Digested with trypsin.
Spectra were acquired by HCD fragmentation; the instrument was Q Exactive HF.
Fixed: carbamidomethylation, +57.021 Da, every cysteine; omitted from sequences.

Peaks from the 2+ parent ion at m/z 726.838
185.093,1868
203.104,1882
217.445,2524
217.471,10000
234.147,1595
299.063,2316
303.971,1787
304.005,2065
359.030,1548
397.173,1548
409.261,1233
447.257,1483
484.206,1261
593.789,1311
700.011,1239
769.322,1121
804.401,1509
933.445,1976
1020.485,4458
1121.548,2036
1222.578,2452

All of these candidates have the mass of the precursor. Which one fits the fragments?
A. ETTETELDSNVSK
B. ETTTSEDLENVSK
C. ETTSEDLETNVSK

Option B. The matched b and y ions number 4 for A, 7 for B and 4 for C.

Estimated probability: 0.99
Interpreted peaks: y9 1020.485, y11 1222.578, y10 1121.548, y8 933.445, a2 203.104, y2 234.147, y7 804.401, y4 447.257